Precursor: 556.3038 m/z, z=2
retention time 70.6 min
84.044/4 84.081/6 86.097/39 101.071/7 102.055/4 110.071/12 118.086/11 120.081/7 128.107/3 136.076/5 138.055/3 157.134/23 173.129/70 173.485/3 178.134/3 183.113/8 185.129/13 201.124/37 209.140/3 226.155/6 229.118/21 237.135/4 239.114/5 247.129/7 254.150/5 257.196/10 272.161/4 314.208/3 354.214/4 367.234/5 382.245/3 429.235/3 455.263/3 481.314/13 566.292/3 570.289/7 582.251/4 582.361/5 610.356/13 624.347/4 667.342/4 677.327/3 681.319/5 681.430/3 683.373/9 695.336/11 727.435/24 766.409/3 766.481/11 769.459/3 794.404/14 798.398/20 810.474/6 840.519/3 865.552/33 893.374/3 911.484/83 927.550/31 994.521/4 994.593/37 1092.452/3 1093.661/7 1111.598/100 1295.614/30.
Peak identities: L/I immonium (86.097); H immonium (110.071); y1 (118.086); a2 (173.129); b2-18 (183.113); b2 (201.124); b3 (314.208); y3 (354.214); b4 (429.235); y4 (455.263); y5 (570.289); y6 (683.373); y7 (798.398); y8 (911.484); b9 (994.521); prec (1111.598)
Plausible peptides:
  TVLDLDTHVV 99%
Modified residues: none | Formula: C49H82N12O17 | Calculated mass: 1110.5921 Da | Bond coverage: 7 of 9 | Protein: Immediate early response gene 5-like protein (IER5L, Q5T953) | Position in protein: 255-264
Likely co-fragmented peptide: AISLPKGVVEV, 2+, precursor 556.34. Ions: b2 (185.129); y2 (247.129); b3 (272.161); y7 (727.435); b8 (766.481); y8 (840.519); b9 (865.552); y9 (927.550); b10 (994.593)

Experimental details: Source species: Homo sapiens. Experimental condition: run type: fraction series; strain: SK-N-MC expressing HLA-A*02:01; material: cells; health: Ewing sarcoma; treatment: untreated; extract: HLA class I peptides (bb7.2 immunoprecipitation); fraction: 3. Digestion: none; peptides measured without protease treatment. Instrument = Orbitrap Fusion.